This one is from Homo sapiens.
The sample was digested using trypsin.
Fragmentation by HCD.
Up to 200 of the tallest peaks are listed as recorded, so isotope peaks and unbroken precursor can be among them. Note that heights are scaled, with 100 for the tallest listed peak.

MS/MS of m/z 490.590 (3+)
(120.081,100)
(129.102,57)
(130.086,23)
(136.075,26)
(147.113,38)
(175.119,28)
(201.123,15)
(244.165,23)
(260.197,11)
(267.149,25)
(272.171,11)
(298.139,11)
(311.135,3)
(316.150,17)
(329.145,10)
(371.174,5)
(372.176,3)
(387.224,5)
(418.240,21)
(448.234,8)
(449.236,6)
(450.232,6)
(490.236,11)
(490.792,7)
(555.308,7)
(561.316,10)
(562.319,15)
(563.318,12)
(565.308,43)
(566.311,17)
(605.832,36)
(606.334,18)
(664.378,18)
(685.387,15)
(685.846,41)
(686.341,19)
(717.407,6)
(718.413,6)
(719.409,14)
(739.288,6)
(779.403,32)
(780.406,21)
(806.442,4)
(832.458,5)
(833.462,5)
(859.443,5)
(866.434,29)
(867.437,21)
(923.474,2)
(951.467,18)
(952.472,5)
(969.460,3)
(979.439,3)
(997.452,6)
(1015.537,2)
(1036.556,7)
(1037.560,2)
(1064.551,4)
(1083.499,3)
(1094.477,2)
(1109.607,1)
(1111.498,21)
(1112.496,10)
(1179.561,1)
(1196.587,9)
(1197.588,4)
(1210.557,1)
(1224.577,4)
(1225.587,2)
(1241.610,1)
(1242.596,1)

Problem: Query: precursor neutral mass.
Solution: 1468.748 Da, obtained as 3 × (m/z − 1.00728).

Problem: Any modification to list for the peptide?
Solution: Yes, carbamidomethylation on C2.

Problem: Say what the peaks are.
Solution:
147.113: y1
260.197: y2
562.319: y5
806.442: y7
1109.607: y9
555.308: y9++
605.832: y10++
685.846: y11++
1210.557: b10
129.102: y1-H2O
130.086: y1-NH3
120.081: immonium F
606.334: y10++ 13C

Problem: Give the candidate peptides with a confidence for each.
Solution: VC(cam)TFRFPSTNIK, 99%

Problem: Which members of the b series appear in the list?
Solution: b10.

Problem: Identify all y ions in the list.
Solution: y1, y2, y5, y7, y9, y10 and y11.

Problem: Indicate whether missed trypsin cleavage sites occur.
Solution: 1; cleavage was missed after R5.